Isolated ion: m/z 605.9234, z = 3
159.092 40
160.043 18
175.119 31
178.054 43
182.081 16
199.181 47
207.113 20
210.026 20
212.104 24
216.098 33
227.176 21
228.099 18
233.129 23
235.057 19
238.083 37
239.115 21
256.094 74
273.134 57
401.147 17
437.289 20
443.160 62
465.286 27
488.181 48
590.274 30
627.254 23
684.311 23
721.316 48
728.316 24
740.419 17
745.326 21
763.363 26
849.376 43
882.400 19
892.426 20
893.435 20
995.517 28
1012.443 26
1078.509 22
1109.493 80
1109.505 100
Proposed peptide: NWYAGDPYQMYHDR (good)
PTMs: none
Chemical formula: C82H106N22O24S
Monoisotopic mass: 1814.7471 Da
Precursor error: +0.7 ppm
Share of listed intensity explained: 27%
Bonds covered: 6 of 13
From protein: Large ribosomal subunit protein bL35m (Mrpl35, Q9CQL6)
Position in protein: 170-183
Taxon: Mus musculus
Neutral mass: 1814.748 Da
Order not fixed by the main ion series: N1-D6, Y11-D13
Fragment matches: 159.092 = imm(W), 175.119 = y1, 273.134 = a2, 590.274 = y4, 721.316 = y5, 849.376 = y6, 1012.443 = y7, 1109.493 = y8

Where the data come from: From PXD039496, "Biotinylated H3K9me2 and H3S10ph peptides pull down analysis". Material from Mus musculus was analysed. Mouse spermatogonial stem cells were differentiated in vitro for 48 h by co-culture with testicular somatic cells, and lysates were used for pull-down with biotinylated histone H3 peptides. Unmodified H3, H3K9me2 and H3S10ph peptide baits (three replicates each) were compared to identify modification-specific binding proteins. Conditions of this sample: strain: EGFP-SSC cell line; material: spermatogonial stem cell lysate; time: 48 h differentiation co-culture; extract: biotin-streptavidin peptide pull-down, on-bead digest. Digestion of the proteins employed trypsin. Measurements were performed with Orbitrap Fusion Lumos as the instrument. The peak lists were processed by MaxQuant, which moves fragments of known charge to their 1+ m/z.